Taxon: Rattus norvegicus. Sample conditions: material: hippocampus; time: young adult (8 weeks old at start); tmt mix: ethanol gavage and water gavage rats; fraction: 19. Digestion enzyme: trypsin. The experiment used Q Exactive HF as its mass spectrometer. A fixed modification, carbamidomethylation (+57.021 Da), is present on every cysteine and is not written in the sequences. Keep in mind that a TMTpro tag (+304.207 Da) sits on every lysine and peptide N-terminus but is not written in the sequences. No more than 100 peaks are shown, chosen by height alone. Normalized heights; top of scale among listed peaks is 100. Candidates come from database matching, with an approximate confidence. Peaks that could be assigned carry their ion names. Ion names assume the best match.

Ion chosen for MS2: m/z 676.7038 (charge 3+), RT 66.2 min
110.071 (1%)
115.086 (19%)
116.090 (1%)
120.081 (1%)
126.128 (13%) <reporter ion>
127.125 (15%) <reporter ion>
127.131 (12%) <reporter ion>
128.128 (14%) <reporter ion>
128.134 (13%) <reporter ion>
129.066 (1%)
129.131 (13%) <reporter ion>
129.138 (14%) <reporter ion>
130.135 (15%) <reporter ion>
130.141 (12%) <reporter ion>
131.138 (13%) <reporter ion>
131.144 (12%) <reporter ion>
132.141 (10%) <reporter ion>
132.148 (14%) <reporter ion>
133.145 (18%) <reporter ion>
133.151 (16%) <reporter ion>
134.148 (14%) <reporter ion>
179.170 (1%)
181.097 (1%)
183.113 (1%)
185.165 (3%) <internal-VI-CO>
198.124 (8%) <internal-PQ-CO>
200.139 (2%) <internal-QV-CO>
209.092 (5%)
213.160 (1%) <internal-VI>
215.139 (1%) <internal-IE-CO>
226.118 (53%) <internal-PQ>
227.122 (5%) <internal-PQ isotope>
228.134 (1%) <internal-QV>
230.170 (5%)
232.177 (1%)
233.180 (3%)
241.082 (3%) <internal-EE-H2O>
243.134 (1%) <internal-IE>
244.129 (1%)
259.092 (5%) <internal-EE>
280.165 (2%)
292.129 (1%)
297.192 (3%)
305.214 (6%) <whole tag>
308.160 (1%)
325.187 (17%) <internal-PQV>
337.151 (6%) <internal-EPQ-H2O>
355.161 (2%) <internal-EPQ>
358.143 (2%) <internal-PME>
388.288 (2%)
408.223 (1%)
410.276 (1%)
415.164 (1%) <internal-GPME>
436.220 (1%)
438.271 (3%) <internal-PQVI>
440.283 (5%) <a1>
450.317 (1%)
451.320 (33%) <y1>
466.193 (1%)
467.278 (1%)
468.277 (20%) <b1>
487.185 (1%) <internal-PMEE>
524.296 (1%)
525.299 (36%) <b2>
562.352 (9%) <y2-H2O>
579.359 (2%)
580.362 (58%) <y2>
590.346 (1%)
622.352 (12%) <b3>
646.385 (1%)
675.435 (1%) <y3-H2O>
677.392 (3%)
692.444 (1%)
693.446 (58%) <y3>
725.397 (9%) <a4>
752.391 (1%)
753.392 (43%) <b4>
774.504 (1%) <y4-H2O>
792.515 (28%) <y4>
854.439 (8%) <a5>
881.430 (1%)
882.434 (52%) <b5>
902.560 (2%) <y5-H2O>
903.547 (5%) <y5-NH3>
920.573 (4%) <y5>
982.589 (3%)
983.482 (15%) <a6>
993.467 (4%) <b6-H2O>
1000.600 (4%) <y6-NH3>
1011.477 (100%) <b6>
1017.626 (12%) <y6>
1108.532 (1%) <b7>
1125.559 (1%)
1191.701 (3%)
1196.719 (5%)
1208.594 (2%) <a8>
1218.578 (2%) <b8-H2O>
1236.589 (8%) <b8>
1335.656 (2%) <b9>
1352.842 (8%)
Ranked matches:
  YGPMEEPQVIEK (99%)
Modifications: only the fixed ones
Molecular formula: C79[13C]14H148N16[15N]4O27S
Calculated monoisotopic mass: 2027.0895 Da
Precursor error: +0.1 ppm
Matched intensity: 91%
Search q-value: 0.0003
Measured neutral mass: 2027.090 Da